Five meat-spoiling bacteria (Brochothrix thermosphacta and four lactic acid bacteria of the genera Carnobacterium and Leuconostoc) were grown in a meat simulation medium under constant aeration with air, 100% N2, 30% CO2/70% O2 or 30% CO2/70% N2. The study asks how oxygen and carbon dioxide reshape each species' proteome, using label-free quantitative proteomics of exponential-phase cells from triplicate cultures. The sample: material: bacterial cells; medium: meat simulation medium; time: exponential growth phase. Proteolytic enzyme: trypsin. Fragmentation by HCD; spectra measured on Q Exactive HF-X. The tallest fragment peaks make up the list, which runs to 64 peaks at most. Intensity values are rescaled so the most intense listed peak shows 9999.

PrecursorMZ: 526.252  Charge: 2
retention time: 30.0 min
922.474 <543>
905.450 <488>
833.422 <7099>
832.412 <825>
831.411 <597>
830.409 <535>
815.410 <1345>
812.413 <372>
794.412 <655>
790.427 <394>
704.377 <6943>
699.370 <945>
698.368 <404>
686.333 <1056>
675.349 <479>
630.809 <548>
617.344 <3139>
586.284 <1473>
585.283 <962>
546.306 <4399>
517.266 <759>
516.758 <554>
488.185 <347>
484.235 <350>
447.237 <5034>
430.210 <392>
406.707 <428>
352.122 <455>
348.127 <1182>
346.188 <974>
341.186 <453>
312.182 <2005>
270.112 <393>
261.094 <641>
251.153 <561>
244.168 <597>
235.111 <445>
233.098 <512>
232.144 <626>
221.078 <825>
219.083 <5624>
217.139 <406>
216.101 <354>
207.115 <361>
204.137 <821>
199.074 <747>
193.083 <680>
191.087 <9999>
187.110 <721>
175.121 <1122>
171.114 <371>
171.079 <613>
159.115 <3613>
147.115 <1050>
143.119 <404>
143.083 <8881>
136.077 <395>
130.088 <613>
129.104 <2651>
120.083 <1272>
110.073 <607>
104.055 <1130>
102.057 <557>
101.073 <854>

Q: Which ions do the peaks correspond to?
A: 191.09 a2; 833.42 y8; 704.38 y7; 219.08 b2; 447.24 y4; 546.31 y5; 617.34 y6; 815.41 y8-H2O; 348.13 b3; 104.06 imm. M; 175.12 y1; 346.19 y3; 261.09 int. ME; 232.14 y2; 102.06 imm. E; 233.10 int. ME-CO; 143.12 int. AV-CO; 430.21 y4-NH3; 171.11 int. AV; 216.10 int. TN; 488.19 b5-H2O

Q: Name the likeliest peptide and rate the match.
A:
  SMESAVTNGR	firm, 99%

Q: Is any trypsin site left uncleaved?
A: No missed sites.